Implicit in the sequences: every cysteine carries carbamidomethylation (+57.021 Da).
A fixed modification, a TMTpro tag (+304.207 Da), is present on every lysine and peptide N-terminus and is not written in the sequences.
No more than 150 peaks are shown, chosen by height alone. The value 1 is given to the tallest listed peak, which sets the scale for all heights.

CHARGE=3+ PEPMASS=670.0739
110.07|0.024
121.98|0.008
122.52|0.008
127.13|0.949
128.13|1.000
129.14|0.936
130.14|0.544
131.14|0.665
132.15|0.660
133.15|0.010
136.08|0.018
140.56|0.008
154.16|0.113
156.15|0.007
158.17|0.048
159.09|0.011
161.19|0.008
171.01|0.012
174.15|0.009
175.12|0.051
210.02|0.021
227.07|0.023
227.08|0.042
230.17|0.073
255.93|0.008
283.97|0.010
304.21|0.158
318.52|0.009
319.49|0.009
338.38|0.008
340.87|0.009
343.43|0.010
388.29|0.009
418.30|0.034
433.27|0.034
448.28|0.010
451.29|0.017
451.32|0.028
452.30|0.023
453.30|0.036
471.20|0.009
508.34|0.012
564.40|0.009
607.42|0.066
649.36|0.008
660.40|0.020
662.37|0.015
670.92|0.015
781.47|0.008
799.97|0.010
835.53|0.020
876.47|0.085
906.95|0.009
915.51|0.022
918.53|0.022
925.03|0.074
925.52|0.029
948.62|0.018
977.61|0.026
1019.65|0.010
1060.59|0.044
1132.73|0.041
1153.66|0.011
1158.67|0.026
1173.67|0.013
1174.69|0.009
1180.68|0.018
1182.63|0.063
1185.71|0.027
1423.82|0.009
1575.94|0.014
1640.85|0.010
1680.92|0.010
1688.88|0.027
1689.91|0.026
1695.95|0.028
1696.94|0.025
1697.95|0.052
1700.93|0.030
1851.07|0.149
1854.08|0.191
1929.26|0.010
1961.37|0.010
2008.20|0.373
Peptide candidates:
#1 QIDTRAALVEKR (secure)
Modifications: only the fixed ones; Formula: C75[13C]14H156N22[15N]4O25; Monoisotopic mass: 2007.2086 Da; Backbone bonds with an ion: 7 of 11; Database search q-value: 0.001
Assigned peaks: reporter ion at 128.13 | reporter ion at 127.13 | reporter ion at 129.14 | reporter ion at 131.14 | reporter ion at 132.15 | reporter ion at 130.14 | p at 2008.20 | y2^2 at 304.21 | y2 at 607.42 | y1 at 175.12 | b1 at 433.27 | b5 at 918.53 | y4 at 835.53 | y5 at 948.62 | y11 at 1575.94 | reporter ion at 133.15 | y6 at 1019.65

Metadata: The sample was taken from Rattus norvegicus. The proteins underwent trypsin digestion. Tandem mass spectra were obtained on Orbitrap Exploris 480. These are deconvoluted peaks, so an ion of higher charge, the precursor included, can appear at its 1+ m/z.